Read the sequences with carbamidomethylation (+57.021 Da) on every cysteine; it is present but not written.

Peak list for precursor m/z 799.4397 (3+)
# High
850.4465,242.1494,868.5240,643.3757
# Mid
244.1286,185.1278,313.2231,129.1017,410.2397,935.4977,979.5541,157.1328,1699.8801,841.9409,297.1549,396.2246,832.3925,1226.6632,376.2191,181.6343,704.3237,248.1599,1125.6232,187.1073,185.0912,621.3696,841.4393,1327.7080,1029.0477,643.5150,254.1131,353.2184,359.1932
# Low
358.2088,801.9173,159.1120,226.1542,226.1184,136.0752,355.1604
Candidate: LAGVSVGLPSSTTTEQPKPAVQTK [99%]
Share of listed intensity explained: 83% | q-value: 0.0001 | Organism: Mus musculus | Neutral mass: 2395.297 Da
Ion assignments: 248.1599: y2 | 376.2191: y3 | 643.3757: y6 | 868.5240: y8 | 1125.6232: y10 | 1226.6632: y11 | 1327.7080: y12 | 801.9173: y15(2+) | 1699.8801: y16 | 850.4465: y16(2+) | 935.4977: y18(2+) | 185.1278: b2 | 242.1494: b3 | 129.1017: y1-H2O | 358.2088: y3-H2O | 359.1932: y3-NH3 | 979.5541: y9-NH3 | 841.4393: y16-H2O(2+) | 410.2397: b5-H2O | 157.1328: a2 | 159.1120: internal VS-CO | 185.0912: internal PS | 187.1073: internal VS | 226.1184: internal QP | 226.1542: internal PK | 244.1286: internal GVS | 355.1604: internal EQP | 396.2246: internal PAVQ | 621.3696: internal PKPAVQ | 841.9409: y16-H2O(2+) M+1

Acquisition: Sample organism: Mus musculus. Recorded for this sample: material: keratinocytes; genotype: Cre-inducible TurboID-MAP3K1 transgenic. Digested with trypsin. Tandem mass spectra were obtained on Orbitrap Eclipse by means of HCD fragmentation.